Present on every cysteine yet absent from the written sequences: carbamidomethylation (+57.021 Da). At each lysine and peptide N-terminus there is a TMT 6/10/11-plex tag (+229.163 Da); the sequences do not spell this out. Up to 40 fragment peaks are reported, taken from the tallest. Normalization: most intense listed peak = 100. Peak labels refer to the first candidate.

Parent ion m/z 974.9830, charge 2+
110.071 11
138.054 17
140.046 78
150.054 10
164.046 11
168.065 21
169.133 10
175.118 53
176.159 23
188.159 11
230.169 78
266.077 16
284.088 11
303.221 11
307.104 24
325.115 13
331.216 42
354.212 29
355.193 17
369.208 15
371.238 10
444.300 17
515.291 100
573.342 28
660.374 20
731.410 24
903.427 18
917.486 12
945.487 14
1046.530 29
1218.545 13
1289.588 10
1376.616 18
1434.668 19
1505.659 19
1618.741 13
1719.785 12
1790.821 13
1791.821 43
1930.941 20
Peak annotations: 175.118 is y1 +R, 371.238 is y3 +PV, 515.291 is y5 +GS, 903.427 is y8 +WSD, 1218.545 is y10 +WE, 1289.588 is y11 +A, 1376.616 is y12 +S, 1505.659 is y13 +E, 1618.741 is y14 +I, 331.216 is b1 +T, 444.300 is b2 +I, 573.342 is b3 +E, 660.374 is b4 +S, 731.410 is b5 +A, 917.486 is b6 +W, 1046.530 is b7 +E, 1434.668 is b10 +WSD, 354.212 is y3-NH3, 303.221 is a1, 230.169 is cleaved tag
Candidate peptides:
1. TIESAWEWSDGSPVR | 99%
Elemental formula: C84[13C]4H130N21[15N]O28
Monoisotopic mass: 1947.9529 Da
From protein: Macrophage mannose receptor 1-like (NEMVEDRAFT_v1g196785, A7RGD7)
Organism: Nematostella vectensis
Stretches of unproven order: W8-D10, G11-S12, P13-V14

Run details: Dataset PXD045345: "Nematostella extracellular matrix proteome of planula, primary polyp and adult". The biological source of the sample is Nematostella vectensis. The sample: material: decellularized mesoglea (extracellular matrix). Proteins were digested with trypsin. The peptides were measured on Q Exactive.